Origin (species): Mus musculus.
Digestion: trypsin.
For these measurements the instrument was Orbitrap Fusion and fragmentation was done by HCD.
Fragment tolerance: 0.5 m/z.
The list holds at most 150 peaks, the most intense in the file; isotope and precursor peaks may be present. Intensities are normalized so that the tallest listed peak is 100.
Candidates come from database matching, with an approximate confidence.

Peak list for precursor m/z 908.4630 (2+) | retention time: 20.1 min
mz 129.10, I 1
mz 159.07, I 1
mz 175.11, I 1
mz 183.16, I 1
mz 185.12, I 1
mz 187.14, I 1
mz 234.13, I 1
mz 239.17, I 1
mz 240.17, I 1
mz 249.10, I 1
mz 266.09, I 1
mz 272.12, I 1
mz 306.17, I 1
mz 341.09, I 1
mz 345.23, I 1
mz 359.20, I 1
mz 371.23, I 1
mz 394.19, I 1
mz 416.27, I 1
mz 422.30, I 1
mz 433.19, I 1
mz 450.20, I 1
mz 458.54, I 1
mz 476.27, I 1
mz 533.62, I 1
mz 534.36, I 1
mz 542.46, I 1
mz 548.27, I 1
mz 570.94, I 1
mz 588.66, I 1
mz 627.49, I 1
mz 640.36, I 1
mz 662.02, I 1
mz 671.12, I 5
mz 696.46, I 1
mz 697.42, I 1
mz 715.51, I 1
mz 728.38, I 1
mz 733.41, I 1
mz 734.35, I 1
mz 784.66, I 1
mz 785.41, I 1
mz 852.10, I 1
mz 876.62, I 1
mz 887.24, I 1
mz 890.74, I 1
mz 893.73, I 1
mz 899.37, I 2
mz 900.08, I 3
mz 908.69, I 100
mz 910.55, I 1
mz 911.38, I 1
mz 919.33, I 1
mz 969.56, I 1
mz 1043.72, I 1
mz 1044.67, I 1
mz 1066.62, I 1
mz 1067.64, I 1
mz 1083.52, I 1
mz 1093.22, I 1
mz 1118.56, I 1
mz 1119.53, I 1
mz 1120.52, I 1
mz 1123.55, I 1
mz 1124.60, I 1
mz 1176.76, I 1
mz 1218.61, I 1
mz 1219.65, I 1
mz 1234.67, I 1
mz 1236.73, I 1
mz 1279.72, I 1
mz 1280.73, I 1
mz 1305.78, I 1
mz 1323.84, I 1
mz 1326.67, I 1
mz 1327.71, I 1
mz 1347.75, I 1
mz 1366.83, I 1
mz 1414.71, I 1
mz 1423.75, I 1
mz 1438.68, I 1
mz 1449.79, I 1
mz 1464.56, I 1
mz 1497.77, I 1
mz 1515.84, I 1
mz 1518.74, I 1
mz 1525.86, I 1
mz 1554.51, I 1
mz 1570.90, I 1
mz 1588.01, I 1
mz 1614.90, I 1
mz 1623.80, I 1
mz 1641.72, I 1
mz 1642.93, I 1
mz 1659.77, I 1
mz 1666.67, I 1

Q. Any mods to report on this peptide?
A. Nope.

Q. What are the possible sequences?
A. SVSSDSLGPPRPVSTSSR (99%)

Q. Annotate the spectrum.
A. y13²⁺ = 671.12, prec-H2O²⁺ = 899.37, y11-NH3 = 1123.55, y1 = 175.11, y11-NH3 13C = 1124.60, y14²⁺ = 728.38, y11²⁺ = 570.94, y12²⁺ = 627.49, a2 = 159.07, y9-NH3 = 969.56, y4 = 450.20, y12-NH3 = 1236.73, b5 = 476.27, y4-NH3 = 433.19, b2 = 187.14, b13 = 1279.72, b17-H2O = 1623.80

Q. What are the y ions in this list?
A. y1, y4, y11, y12, y13 and y14.

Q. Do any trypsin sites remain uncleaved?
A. No.